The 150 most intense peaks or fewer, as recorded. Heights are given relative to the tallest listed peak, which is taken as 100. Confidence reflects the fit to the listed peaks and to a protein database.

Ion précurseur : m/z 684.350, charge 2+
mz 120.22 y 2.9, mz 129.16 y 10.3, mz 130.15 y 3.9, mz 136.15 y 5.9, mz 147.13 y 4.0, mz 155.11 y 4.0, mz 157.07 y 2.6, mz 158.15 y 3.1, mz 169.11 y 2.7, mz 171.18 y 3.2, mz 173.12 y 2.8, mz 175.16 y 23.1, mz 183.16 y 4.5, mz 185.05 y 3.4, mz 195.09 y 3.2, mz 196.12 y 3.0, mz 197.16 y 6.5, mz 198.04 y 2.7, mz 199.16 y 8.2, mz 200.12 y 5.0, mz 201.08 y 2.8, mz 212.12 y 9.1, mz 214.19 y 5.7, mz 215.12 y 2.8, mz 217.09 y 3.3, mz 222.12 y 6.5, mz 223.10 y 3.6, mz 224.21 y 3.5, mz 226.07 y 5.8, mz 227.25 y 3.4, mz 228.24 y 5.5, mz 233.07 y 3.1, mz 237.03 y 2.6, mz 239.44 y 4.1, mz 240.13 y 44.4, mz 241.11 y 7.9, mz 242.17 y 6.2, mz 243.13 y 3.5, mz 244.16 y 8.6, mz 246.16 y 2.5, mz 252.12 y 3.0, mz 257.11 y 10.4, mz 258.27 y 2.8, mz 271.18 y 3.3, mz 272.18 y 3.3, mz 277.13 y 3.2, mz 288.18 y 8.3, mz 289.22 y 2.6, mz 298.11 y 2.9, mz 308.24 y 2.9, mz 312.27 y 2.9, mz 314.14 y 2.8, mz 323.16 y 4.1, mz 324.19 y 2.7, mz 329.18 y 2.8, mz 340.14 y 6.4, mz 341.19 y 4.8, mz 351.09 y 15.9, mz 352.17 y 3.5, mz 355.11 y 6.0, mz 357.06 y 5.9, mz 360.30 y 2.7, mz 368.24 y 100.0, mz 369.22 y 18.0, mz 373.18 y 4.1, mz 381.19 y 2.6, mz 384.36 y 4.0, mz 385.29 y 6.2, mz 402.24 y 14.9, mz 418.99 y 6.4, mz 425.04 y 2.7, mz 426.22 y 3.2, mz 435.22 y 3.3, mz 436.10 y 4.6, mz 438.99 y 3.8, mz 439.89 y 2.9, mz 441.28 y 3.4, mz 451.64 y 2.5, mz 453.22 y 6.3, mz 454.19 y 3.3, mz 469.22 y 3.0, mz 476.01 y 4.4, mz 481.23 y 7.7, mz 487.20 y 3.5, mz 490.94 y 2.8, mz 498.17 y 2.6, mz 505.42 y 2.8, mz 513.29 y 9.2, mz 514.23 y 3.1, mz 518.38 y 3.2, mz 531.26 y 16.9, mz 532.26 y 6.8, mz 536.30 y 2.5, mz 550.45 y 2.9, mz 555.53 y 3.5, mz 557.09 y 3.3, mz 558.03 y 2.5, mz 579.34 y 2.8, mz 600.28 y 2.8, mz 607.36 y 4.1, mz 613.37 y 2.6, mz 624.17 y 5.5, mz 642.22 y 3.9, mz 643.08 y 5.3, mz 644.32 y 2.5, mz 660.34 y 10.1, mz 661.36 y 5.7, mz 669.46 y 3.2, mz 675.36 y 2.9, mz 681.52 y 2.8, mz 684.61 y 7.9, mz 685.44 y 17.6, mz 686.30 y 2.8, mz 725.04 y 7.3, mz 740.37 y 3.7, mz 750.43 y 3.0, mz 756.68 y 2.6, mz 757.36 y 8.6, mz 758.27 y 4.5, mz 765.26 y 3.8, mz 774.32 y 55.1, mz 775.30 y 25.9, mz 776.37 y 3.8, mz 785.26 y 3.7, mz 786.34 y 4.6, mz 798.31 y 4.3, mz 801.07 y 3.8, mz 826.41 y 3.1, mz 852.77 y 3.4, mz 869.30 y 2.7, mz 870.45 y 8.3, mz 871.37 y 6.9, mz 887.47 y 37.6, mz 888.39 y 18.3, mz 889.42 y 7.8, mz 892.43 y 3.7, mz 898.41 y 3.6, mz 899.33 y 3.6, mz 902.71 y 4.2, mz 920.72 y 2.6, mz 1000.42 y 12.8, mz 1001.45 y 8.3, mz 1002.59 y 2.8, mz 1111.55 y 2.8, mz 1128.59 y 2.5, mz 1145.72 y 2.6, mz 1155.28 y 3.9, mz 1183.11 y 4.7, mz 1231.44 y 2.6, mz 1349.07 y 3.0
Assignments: 175.16 -> y1, 288.18 -> y2, 402.24 -> y3, 531.26 -> y4, 660.34 -> y5, 774.32 -> y6, 887.47 -> y7, 1000.42 -> y8, 1128.59 -> y9, 240.13 -> b2, 368.24 -> b3, 481.23 -> b4, 157.07 -> y1-H2O, 271.18 -> y2-NH3, 513.29 -> y4-H2O, 757.36 -> y6-NH3, 870.45 -> y7-NH3, 1111.55 -> y9-NH3, 222.12 -> b2-H2O, 351.09 -> b3-NH3, 212.12 -> a2, 340.14 -> a3, 453.22 -> a4, 352.17 -> b3-NH3 iso1, 369.22 -> b3 iso1, 532.26 -> y4 iso1, 661.36 -> y5 iso1, 758.27 -> y6-NH3 iso1, 775.30 -> y6 iso1, 888.39 -> y7 iso1, 1001.45 -> y8 iso1
Putative peptide: (-nh3)-QQQLLNEENLR
Estimated confidence: 0.99
Bond coverage: 9 of 10
Protein: ATPase family AAA domain-containing protein 3A (Atad3a, Q925I1)
Residues: 146-156
Organism: Mus musculus
Order taken from the database: Q1-Q2

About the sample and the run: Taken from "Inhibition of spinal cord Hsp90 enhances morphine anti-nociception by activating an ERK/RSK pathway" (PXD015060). Taxonomy: Mus musculus. MS instrument: Orbitrap Fusion Lumos. Low-resolution MS/MS; allow 0.5 m/z on fragment masses.